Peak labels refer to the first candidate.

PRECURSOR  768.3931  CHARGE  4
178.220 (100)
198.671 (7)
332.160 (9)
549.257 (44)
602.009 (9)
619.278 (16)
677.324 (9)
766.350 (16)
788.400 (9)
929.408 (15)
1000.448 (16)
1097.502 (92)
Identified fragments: y5+ at 619.278 | y6+ +F at 766.350 | y7+ +Y at 929.408 | y8+ +A at 1000.448 | y9+ +P at 1097.502 | y9++ at 549.257 | b6+ at 677.324 | b14++ at 788.400 | internal-PAY at 332.160
Leading candidate: EIAEAYLGK[GG]TVTNAVVTVPAYFNDSQR
Match confidence: 90%
Modified residues: a diglycine remnant of ubiquitin on K9; Calculated mass: 3069.5407 Da; Mass error: +0.8 ppm; Bond coverage: 7 of 26; Source protein: Heat shock cognate 71 kDa protein (HSPA8, P11142); Residues: 129-155; Taxon: Homo sapiens; Residues the ladder does not order: E1-Y6, L7-A14, V15-V18, N23-R27

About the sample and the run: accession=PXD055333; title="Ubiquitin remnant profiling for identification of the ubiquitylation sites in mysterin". The specimen is from Homo sapiens. Sample conditions: strain: HEK293T; material: cells; extract: K-ε-GG ubiquitin remnant peptide enrichment. The enzyme used for digestion was trypsin. The instrument was Orbitrap Fusion Lumos, and the fragmentation method was HCD.